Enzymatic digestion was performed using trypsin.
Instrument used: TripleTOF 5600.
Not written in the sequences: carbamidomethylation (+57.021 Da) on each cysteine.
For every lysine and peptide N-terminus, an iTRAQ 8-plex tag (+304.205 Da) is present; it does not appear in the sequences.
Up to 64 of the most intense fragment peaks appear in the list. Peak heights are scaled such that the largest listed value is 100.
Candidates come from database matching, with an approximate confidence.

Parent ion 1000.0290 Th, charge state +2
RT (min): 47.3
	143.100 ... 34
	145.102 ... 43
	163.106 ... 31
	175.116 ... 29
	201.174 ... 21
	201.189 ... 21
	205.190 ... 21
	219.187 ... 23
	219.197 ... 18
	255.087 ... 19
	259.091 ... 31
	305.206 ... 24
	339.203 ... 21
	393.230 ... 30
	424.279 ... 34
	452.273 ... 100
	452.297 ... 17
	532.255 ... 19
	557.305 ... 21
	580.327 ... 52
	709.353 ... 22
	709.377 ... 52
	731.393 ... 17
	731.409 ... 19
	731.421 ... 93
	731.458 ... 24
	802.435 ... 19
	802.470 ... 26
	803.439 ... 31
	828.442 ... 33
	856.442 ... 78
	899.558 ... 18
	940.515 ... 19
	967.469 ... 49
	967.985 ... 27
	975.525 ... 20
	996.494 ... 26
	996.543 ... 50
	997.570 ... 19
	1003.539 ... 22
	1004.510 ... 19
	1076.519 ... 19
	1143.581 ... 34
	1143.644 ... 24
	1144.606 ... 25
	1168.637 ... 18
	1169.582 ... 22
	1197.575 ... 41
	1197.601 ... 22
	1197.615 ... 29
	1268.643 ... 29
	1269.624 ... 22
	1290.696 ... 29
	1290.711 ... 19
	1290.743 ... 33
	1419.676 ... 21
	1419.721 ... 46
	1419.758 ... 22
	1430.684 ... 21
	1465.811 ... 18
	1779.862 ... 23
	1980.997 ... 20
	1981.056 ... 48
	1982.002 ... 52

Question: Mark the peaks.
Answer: y(1) 175.12, y(3) 393.23, y(6) 731.42, y(7) 802.47, y(9) 996.54, y(11) 1290.70, y(12) 1419.72, b(1) 452.27, b(3) 709.38, b(4) 856.44, b(5) 1003.54, b(7) 1197.60, b(8) 1268.64, a(1) 424.28, a(5) 975.53, internal-PQL 339.20

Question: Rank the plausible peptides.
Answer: FQEFFGHAPQLFAR (very strong, 99%)

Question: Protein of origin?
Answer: Galactokinase (Ahy_A01g001101, A0A445EM30), residues 39 to 52; it is shared, with other genes numbering 1.

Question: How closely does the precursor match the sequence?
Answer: Taking 1000.0282 as the calculated m/z, the error equals +0.8 ppm.